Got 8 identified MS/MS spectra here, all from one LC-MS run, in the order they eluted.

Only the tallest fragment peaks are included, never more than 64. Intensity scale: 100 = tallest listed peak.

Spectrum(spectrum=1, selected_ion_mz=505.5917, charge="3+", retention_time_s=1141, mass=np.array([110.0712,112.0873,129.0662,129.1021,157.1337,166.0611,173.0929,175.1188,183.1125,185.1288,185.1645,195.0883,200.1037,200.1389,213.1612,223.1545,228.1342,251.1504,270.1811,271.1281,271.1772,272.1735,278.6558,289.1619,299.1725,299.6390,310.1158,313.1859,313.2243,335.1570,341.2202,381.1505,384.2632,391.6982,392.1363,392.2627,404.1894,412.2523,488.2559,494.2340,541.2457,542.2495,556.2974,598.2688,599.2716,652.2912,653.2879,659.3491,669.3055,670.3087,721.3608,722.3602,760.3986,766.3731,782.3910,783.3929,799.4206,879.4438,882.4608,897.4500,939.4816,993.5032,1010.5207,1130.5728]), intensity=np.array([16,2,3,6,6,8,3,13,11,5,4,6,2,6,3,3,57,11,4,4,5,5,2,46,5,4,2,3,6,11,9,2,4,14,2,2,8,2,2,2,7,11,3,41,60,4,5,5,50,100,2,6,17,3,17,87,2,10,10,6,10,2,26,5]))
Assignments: 175.1188 = y1; 272.1735 = y2; 556.2974 = y4; 278.6558 = y4^2; 799.4206 = y6; 993.5032 = y8; 1130.5728 = y9; 782.3910 = y6-NH3; 391.6982 = y6-NH3^2; 488.2559 = y8-H2O^2; 173.0929 = a2; 110.0712 = imm. H; 112.0873 = imm. R-NH3
Proposed peptide: EAALHGHKDFHPR
ID confidence: 0.90
Intensity explained: 11%
Taxon: Homo sapiens

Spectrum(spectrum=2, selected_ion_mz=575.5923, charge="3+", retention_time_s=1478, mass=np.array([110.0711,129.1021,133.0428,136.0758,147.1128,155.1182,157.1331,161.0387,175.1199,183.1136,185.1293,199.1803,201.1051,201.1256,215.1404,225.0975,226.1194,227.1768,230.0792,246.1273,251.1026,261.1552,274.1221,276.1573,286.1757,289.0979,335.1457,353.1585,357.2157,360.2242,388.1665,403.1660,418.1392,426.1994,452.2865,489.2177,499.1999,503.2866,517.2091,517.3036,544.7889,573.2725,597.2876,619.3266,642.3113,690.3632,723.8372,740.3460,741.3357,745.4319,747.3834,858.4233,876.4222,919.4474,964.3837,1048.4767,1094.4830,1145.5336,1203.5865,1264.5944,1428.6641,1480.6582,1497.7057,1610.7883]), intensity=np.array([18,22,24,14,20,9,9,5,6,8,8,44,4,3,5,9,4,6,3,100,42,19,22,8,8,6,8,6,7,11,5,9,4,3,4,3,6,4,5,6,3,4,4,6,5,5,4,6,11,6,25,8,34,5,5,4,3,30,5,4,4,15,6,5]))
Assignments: 147.1128 = y1; 503.2866 = y4; 745.4319 = y6; 544.7889 = y9^2; 1203.5865 = y10; 723.8372 = y12^2; 129.1021 = y1-H2O; 357.2157 = y3-H2O; 1428.6641 = y12-H2O; 251.1026 = a2; 136.0758 = imm. Y
Proposed peptide: DYENDEDVNKQLDK
ID confidence: 0.90
Intensity explained: 18%
Taxon: Homo sapiens
Looks chimeric with: C[+57.0215]LEGAC[+57.0215]VVNK/2 at m/z 575.27, with 261.1552 = y2; 274.1221 = b2; 360.2242 = y3; 403.1660 = b3; 619.3266 = y5; 690.3632 = y6; 747.3834 = y7

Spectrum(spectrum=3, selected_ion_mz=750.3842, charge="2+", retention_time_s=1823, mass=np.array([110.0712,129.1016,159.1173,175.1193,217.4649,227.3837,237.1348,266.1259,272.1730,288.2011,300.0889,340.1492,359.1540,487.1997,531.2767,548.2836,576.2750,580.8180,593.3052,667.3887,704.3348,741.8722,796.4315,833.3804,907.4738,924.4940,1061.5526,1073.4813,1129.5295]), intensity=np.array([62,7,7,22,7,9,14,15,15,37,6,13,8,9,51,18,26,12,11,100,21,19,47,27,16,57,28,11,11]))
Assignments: 175.1193 = y1; 272.1730 = y2; 667.3887 = y7; 796.4315 = y8; 924.4940 = y9; 1061.5526 = y10; 531.2767 = y10^2; 580.8180 = y11^2; 340.1492 = b3; 576.2750 = b5; 704.3348 = b6; 833.3804 = b7; 1129.5295 = b11; 907.4738 = y9-NH3; 548.2836 = a5; 741.8722 = p-NH3^2; 237.1348 = int(VH); 266.1259 = int(HQ); 110.0712 = imm. H
Proposed peptide: [-17.0265]-QVEVHQEPGAAVPR
ID confidence: 0.99
Intensity explained: 84%
Taxon: Homo sapiens

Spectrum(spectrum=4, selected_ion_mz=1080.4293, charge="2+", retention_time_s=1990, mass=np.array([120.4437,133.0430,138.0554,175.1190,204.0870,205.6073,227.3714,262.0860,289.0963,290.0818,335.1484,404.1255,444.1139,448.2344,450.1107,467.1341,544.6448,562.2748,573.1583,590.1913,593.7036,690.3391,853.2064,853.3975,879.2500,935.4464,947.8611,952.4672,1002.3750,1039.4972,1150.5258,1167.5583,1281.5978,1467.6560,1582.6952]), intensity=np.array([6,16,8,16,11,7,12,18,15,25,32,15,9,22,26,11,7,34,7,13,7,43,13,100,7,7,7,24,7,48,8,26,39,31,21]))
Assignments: 175.1190 = y1; 335.1484 = y2; 448.2344 = y3; 562.2748 = y4; 690.3391 = y5; 853.3975 = y6; 952.4672 = y7; 1039.4972 = y8; 1167.5583 = y9; 1281.5978 = y10; 1467.6560 = y12; 1582.6952 = y13; 290.0818 = b2; 450.1107 = b3; 879.2500 = b7; 935.4464 = y7-NH3; 1150.5258 = y9-NH3; 133.0430 = a1; 262.0860 = a2; 289.0963 = int(C[+57.0215]Q); 404.1255 = int(C[+57.0215]QD)
Proposed peptide: C[+57.0215]EC[+57.0215]QDGENQSVYQNLC[+57.0215]R
ID confidence: 0.99
Intensity explained: 82%
Taxon: Homo sapiens

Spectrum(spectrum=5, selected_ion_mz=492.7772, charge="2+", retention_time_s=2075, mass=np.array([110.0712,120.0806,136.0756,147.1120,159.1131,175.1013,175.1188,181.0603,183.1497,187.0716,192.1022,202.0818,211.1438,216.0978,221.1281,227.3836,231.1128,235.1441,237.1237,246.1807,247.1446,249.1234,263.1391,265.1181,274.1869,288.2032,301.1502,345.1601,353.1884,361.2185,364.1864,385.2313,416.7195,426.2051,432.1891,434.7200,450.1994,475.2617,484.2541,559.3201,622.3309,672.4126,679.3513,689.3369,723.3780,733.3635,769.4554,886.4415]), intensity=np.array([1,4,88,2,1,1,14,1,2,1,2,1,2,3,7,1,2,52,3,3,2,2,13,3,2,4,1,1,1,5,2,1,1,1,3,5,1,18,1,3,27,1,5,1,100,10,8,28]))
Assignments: 175.1188 = y1; 288.2032 = y2; 559.3201 = y5; 769.4554 = y7; 385.2313 = y7^2; 216.0978 = b2
Proposed peptide: SQPLVGDLR
ID confidence: 0.90
Intensity explained: 7%
Taxon: Homo sapiens

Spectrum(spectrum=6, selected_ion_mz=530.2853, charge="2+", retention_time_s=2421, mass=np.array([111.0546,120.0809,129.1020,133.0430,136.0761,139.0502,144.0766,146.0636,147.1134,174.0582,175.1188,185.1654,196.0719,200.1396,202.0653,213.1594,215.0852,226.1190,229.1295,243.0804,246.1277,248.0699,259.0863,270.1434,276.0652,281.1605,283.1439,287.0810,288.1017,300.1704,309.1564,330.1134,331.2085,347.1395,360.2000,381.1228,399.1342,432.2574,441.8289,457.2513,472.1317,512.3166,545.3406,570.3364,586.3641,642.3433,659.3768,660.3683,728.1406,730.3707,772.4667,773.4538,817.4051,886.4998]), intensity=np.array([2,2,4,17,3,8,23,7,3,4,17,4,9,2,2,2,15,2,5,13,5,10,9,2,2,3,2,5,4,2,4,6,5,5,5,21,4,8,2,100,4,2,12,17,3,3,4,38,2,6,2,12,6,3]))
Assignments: 147.1134 = y1; 659.3768 = y5; 772.4667 = y6; 886.4998 = y7; 174.0582 = b1; 288.1017 = b2; 129.1020 = y1-H2O; 146.0636 = a1
Proposed peptide: [+42.0106]-MNIIRENK
ID confidence: 0.90
Intensity explained: 7%
Taxon: Homo sapiens

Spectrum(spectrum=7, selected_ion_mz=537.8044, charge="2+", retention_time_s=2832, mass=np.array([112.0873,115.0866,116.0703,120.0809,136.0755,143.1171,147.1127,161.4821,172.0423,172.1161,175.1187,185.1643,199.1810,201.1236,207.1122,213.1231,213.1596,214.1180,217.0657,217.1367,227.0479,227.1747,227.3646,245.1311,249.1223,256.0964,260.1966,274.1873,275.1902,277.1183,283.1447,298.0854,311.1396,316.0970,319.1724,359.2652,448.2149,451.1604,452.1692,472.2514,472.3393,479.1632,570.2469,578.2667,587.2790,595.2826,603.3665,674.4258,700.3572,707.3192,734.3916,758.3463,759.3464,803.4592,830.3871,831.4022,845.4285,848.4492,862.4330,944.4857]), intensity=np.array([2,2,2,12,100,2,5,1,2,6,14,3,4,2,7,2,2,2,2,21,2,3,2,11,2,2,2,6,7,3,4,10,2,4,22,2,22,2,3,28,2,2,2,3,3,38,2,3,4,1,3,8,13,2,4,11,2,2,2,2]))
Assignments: 175.1187 = y1; 274.1873 = y2; 734.3916 = y6; 862.4330 = y7; 213.1596 = b2; 472.2514 = b4; 700.3572 = b6; 845.4285 = y7-NH3; 185.1643 = a2; 112.0873 = imm. R-NH3
Proposed peptide: VLQMLDTVR
ID confidence: 0.90
Intensity explained: 15%
Taxon: Homo sapiens

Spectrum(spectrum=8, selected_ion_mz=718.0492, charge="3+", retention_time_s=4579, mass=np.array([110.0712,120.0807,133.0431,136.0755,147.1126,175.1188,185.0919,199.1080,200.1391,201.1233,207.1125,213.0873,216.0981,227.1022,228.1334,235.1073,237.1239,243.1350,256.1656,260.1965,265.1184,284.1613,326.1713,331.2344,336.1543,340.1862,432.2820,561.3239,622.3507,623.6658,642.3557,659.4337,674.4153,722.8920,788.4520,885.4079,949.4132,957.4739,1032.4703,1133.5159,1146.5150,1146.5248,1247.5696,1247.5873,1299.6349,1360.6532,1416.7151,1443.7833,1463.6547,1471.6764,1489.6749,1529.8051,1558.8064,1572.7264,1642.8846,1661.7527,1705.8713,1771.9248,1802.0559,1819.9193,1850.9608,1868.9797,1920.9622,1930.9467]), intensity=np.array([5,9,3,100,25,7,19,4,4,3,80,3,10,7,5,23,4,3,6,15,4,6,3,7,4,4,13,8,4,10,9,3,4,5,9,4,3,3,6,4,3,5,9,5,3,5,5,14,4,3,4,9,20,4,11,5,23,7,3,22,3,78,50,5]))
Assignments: 175.1188 = y1; 659.4337 = y5; 1416.7151 = y11; 1529.8051 = y12; 1642.8846 = y13; 1771.9248 = y14; 1868.9797 = y15; 623.6658 = y15^3; 185.0919 = b2; 284.1613 = b3; 200.1391 = y3-NH3^2; 1850.9608 = y15-H2O; 256.1656 = a3; 326.1713 = int(VPE); 340.1862 = int(PEL)
Proposed peptide: [+42.0106]-AAVPELLQQQEEDRSKLR
ID confidence: 0.90
Intensity explained: 24%
Taxon: Homo sapiens
Looks chimeric with: AYTNFDAERDALNIETAIK/3 at m/z 719.03, with 147.1126 = y1; 235.1073 = b2; 260.1965 = y2; 331.2344 = y3; 336.1543 = b3; 432.2820 = y4; 561.3239 = y5; 788.4520 = y7; 1443.7833 = y13; 1558.8064 = y14; 1705.8713 = y15; 1819.9193 = y16; 1920.9622 = y17

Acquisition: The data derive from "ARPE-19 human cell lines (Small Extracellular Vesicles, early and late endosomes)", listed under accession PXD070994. Origin (species): Homo sapiens. The study asks how LAMP2A, whose levels decline with aging, affects endosomal maturation, the protein content of endosomes and the exosome pathway in retinal pigment epithelial cells. Wild-type and knockout ARPE-19 cells were compared by label-free proteomics of small extracellular vesicles, early endosomes and late endosomes. Sample details: strain: ARPE-19; material: late endosomes; genotype: wild type. Digestion: trypsin. What were the spectra measured on? Q Exactive HF.